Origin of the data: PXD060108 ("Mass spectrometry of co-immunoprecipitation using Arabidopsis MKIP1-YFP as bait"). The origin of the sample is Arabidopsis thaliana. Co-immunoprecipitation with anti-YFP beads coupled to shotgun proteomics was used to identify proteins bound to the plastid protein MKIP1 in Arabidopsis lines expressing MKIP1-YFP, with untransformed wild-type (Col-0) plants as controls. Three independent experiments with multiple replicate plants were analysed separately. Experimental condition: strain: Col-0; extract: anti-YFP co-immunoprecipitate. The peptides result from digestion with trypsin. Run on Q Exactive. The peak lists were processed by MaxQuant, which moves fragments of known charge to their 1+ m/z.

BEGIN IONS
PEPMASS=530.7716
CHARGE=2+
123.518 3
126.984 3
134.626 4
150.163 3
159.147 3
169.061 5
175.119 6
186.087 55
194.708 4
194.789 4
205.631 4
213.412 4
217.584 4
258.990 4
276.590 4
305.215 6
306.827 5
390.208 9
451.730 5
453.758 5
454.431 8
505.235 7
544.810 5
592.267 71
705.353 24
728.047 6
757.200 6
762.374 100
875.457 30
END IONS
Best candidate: ANLGLSDSQR (high, 99%)
Mods: none | Theoretical neutral mass: 1059.5309 Da | Precursor error: -2.1 ppm | Share of listed intensity explained: 78% | Cleavages seen: 7 of 9 | Order taken from the database: A1-N2, S8-Q9
Peak identities:
175.119 y1 +R
390.208 y3 +SQ
505.235 y4 +D
592.267 y5 +S
705.353 y6 +L
762.374 y7 +G
875.457 y8 +L
186.087 b2 +AN
169.061 b2-NH3